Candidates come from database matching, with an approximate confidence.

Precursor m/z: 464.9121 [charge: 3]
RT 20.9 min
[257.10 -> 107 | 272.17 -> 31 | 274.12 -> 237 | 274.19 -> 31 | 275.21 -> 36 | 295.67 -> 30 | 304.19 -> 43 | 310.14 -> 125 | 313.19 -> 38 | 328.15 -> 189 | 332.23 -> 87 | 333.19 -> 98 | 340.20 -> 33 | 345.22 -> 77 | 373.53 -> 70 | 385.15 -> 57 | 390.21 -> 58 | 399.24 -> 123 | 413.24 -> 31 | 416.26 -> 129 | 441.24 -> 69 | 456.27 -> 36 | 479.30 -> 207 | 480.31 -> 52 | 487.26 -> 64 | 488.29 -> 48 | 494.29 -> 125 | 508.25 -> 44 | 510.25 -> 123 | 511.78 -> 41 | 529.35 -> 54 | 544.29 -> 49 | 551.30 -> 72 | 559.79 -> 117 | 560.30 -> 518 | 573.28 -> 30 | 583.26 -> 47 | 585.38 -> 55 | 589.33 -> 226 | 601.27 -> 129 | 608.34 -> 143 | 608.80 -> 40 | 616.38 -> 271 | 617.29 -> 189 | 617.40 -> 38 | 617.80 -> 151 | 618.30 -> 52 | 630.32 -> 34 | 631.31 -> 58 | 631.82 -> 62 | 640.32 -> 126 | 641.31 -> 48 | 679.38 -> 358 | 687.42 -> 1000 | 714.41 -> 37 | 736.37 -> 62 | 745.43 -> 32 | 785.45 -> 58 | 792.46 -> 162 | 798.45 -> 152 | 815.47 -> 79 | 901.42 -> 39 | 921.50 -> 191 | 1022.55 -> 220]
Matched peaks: 560.30 is y10(2+) | 679.38 is y6 | 274.12 is b2 | 1022.55 is y9 | 479.30 is y4 | 921.50 is y8 | 328.15 is internal-PTE | 792.46 is y7 | 608.34 is y5 | 601.27 is b5 | 640.32 is y11(2+) | 310.14 is internal-PTE-H2O | 333.19 is internal-FGK | 332.23 is y3 | 551.30 is y10-H2O(2+) | 441.24 is internal-PTEI | 631.82 is y11-H2O(2+) isotope | 631.31 is y11-H2O(2+) | 641.31 is internal-PTEIAE | 583.26 is b5-H2O | 511.78 is y9(2+) | 275.21 is y2 | 340.20 is y6(2+) | 295.67 is y5-H2O(2+)
Suggested sequence: IC[+57.0215]PTEIAEFGKK
Assignment confidence: 0.99
Modifications: carbamidomethylation on C2
Molecular formula: C62H101N15O19S
Monoisotopic mass: 1391.7119 Da
Mass error: +1.9 ppm
Explained intensity: 45%
Backbone bonds with an ion: 10 of 11
Organism: Myxococcus xanthus
Neutral mass: 1391.714 Da
Peptide ends: one end was not made by the enzyme
Residues the ladder does not order: none

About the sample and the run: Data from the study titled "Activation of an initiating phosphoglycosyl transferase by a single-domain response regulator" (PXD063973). Species sampled: Myxococcus xanthus DK 1622. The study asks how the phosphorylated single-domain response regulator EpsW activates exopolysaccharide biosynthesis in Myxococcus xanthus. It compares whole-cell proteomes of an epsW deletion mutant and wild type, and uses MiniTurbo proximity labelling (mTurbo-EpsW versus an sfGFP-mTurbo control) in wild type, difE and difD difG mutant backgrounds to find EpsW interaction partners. Recorded for this sample: strain: DK1622 background; material: cells. Protease: trypsin. Spectra from Orbitrap Exploris 480, fragmentation method HCD.